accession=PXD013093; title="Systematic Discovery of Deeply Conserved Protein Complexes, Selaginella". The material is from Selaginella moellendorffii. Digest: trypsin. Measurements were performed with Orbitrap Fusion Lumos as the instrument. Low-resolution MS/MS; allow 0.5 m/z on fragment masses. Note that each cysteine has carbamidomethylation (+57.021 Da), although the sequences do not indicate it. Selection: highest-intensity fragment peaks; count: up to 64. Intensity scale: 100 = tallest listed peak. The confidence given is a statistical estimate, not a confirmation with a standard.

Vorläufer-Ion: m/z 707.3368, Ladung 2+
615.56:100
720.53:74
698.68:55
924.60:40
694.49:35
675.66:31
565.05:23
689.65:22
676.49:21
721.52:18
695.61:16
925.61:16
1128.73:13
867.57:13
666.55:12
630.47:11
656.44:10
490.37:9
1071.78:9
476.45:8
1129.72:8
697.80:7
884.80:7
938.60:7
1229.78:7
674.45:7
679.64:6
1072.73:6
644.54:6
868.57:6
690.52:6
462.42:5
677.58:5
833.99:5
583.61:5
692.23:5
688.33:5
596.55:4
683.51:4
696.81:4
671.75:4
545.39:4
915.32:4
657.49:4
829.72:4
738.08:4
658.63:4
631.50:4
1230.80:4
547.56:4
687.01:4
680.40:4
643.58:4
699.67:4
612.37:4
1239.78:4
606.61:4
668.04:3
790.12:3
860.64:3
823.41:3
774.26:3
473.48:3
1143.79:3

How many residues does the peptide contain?
The peptide is 13 residues long.

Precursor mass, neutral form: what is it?
1412.659 Da, which is the difference m/z − 1.00728 multiplied by 2.

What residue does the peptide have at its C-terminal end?
The residue is arginine (R).

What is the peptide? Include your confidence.
AITGFGM[+15.9949]PM[+15.9949]GPFR
Confidence: very strong

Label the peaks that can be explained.
| m/z | ion |
|---|---|
| 462.42 | a5 |
| 476.45 | y4 |
| 490.37 | b5 |
| 547.56 | b6 |
| 565.05 | y10^2 |
| 615.56 | y11^2 |
| 666.55 | a7 |
| 694.49 | b7 |
| 695.61 | b7 iso1 |
| 698.68 | p-18^2 |
| 720.53 | y6 |
| 721.52 | y6 iso1 |
| 867.57 | y7 |
| 868.57 | y7 iso1 |
| 924.60 | y8 |
| 925.61 | y8 iso1 |
| 938.60 | b9 |
| 1071.78 | y9 |
| 1072.73 | y9 iso1 |
| 1128.73 | y10 |
| 1129.72 | y10 iso1 |
| 1229.78 | y11 |
| 1230.80 | y11 iso1 |
| 1239.78 | b12 |